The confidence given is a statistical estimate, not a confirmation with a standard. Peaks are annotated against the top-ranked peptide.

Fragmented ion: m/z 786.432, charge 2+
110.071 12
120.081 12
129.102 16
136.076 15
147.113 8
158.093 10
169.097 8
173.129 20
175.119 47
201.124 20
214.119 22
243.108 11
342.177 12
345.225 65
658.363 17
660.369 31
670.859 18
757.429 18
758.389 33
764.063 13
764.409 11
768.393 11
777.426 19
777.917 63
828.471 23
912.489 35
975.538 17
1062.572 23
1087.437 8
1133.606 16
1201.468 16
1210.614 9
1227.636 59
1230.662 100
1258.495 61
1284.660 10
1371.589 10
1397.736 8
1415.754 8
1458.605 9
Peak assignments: y1-NH3 158.093, y1 175.119, y3 345.225, y6 660.369, p-H2O 2+ 777.426, p-NH3 2+ 777.917, b8 912.489, b11-NH3 1210.614, b11 1227.636, b12 1284.660, b13 1397.736, y13 1415.754
Top hit: RIANLQTDLSDGLR - 0.90
Molecular formula: C65H114N22O23
Monoisotopic mass: 1570.8427 Da
Bond coverage: 5 of 13
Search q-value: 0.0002
Neutral mass: 1570.849 Da
Residues whose order the peaks leave open: I2-D8, L9-D11

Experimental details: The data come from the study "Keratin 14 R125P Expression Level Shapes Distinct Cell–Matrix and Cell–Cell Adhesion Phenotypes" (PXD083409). The sample was prepared from Homo sapiens. Sample details: material: integrin adhesion complexes from keratinocytes; time: 72 h culture; extract: DTBP-crosslinked integrin adhesion complex isolation, in-gel trypsin digestion. For digestion, trypsin was used. Which instrument? Q Exactive HF.